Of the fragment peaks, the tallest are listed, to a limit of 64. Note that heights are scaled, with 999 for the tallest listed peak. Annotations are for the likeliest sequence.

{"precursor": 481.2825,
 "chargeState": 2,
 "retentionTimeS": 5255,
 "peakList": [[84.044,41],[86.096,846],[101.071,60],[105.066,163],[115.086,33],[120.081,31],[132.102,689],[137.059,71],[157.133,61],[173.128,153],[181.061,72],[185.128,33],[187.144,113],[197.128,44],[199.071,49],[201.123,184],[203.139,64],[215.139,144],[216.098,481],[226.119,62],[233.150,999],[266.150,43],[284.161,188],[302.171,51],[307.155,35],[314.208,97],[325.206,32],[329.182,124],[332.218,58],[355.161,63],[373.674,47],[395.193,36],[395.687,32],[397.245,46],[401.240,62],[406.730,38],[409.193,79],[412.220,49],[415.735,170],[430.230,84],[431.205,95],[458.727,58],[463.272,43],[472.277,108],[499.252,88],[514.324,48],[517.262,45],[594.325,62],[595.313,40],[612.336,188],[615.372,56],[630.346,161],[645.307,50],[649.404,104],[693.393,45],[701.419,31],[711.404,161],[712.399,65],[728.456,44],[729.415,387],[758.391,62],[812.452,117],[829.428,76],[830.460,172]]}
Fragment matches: y2 233.15 | imm L/I 86.10 | y1 132.10 | b2 216.10 | b7 729.42 | int. ITS-H2O 284.16 | b6-H2O 612.34 | int. SL 201.12 | b8 830.46 | b7-H2O 711.40 | b6 630.35 | int. SL-CO 173.13 | y2-H2O 215.14 | b3 329.18 | b8-H2O 812.45 | parent-H2O++ 472.28 | y3-H2O 314.21 | b5-H2O 499.25 | b4 430.23 | int. TSLV 401.24 | imm Q 101.07 | y3 332.22 | y6-H2O 615.37 | int. ITS 302.17 | b4-H2O 412.22 | b2-NH3 199.07 | y5-H2O 514.32 | b5 517.26 | y7-H2O 728.46 | imm Q-NH3 84.04 | a7 701.42
Best match: SQITSLVTL (prob. 99%)
Modifications: none
Molecular formula: C42H76N10O15
Explained intensity: 74%
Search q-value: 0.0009
From protein: Origin recognition complex subunit 5 (ORC5, O43913)
Residues: 382-390
Organism: Homo sapiens
Precursor neutral mass: 960.550 Da

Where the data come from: Sample source (organism): Homo sapiens. The sample: run type: fraction series; strain: SK-N-MC expressing HLA-A*02:01; material: cells; health: Ewing sarcoma; treatment: interferon gamma; dose: 100 IU/mL; time: 24 h; extract: HLA class I peptides (bb7.2 immunoprecipitation); fraction: 6. The peptides were measured without protease digestion. Tandem mass spectra were obtained on Orbitrap Fusion by means of HCD fragmentation.